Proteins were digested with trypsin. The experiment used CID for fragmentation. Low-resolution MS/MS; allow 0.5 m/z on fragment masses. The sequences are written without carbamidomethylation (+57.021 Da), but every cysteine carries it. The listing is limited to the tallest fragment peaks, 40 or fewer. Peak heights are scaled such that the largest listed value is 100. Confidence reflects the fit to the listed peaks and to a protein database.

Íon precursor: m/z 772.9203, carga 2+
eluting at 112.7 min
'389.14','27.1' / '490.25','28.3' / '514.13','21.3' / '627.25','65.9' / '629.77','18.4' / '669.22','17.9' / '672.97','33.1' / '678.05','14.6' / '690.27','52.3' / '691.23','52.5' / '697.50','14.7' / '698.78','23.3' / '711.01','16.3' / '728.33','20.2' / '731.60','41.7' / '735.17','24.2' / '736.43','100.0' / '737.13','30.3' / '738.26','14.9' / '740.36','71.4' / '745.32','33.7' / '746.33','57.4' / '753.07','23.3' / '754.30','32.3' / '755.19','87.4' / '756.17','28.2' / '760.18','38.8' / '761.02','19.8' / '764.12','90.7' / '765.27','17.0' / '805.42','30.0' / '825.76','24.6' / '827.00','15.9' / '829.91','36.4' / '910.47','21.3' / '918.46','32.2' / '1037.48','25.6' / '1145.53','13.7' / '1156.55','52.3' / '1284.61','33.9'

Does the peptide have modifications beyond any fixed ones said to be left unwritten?
Yes. To report: acetylation on the N-terminus.

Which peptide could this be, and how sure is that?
{"[+42.0106]-MILGGLIDSLTGANK": 0.99}

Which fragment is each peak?
389.14: y4+, 490.25: y5+, 514.13: b5+, 627.25: b6+, 629.77: y13++, 690.27: y7+, 740.36: b7+, 764.12: precursor-H2O++, 805.42: y8+, 918.46: y9+, 1037.48: b10-H2O+, 1145.53: y12+, 1156.55: b11+, 1284.61: b13+

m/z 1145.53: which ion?
m/z: 1145.53 | Ion: y12+ | Description: the last 12 residues (GGLIDSLTGANK), charge 1+